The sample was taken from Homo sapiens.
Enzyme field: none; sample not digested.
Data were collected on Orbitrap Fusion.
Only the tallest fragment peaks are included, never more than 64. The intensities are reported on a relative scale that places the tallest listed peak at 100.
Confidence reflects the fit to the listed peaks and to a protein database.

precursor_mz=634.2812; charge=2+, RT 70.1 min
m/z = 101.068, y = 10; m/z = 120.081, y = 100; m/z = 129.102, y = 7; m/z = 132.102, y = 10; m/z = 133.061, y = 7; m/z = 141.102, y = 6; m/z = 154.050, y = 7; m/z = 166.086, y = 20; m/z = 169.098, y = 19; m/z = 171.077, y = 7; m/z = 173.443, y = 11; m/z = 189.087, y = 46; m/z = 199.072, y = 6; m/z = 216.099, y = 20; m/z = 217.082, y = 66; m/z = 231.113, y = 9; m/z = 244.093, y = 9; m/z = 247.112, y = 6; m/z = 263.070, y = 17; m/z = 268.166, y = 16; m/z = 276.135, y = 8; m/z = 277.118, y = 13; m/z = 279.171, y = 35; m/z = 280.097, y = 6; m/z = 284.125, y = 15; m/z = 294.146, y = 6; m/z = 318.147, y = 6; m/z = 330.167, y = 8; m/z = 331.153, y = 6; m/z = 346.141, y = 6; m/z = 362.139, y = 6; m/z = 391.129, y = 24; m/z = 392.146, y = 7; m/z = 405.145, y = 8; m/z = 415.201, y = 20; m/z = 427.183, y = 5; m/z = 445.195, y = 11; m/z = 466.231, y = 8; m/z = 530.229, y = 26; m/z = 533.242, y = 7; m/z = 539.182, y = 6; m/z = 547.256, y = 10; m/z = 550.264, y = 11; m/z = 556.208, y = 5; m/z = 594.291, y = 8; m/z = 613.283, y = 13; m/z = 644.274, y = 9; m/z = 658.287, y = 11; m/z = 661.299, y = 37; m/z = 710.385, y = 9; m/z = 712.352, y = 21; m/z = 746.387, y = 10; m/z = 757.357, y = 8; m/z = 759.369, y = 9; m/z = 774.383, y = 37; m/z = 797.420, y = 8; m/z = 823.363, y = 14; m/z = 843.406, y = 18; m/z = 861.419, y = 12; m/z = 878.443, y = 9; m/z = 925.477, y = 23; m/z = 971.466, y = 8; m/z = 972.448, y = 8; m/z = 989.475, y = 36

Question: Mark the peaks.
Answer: 120.081 (imm(F)), 166.086 (y1), 189.087 (a2), 199.072 (b2-H2O), 217.082 (b2), 268.166 (int PAV), 276.135 (y2-H2O), 277.118 (y2-NH3), 284.125 (int DPA), 294.146 (y2), 318.147 (int AVM[+15.9949]), 330.167 (b3), 362.139 (int VM[+15.9949]D), 391.129 (int M[+15.9949]DQ), 392.146 (y3-NH3), 415.201 (int PAVM[+15.9949]), 427.183 (b4-H2O), 445.195 (b4), 530.229 (int PAVM[+15.9949]D), 539.182 (y4-NH3), 556.208 (y4), 613.283 (b6), 658.287 (int PAVM[+15.9949]DQ), 712.352 (b7), 759.369 (y7-CH4SO), 823.363 (y7)

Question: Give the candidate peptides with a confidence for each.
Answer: SELDPAVM[+15.9949]DQF, probability 0.99
Likely interfering peptide: KQM[+15.9949]EQISQFL, charge 2, m/z 634.32; its peaks: 132.102 (y1), 279.171 (y2), 533.242 (b4), 661.299 (b5), 774.383 (b6), 861.419 (b7), 989.475 (b8)